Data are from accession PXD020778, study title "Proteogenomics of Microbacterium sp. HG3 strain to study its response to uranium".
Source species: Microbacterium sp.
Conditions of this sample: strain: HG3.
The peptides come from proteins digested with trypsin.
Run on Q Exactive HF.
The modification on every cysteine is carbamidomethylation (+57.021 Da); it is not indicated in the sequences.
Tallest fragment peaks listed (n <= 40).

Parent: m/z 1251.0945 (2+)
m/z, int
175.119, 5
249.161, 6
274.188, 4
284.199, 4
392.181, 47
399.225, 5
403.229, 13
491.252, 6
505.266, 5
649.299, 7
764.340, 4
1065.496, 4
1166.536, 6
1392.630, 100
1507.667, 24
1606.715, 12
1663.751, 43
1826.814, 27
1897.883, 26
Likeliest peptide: LYDIVAYGVDPETSTIDMDEVR
How sure: 99%
Alternative assignments: n/a
Elemental formula: C109H169N25O40S
Calculated monoisotopic mass: 2500.1679 Da
Explained intensity: 91%
Bond coverage: 13 of 21
Ions assigned:
mz,ion
175.119,y1
249.161,a2
274.188,y2
284.199,internal IVA
392.181,b3
399.225,internal DIVA
403.229,y3
491.252,internal YDIV
505.266,b4
649.299,y5
1065.496,y9
1166.536,y10
1392.630,y12
1507.667,y13
1606.715,y14
1663.751,y15
1826.814,y16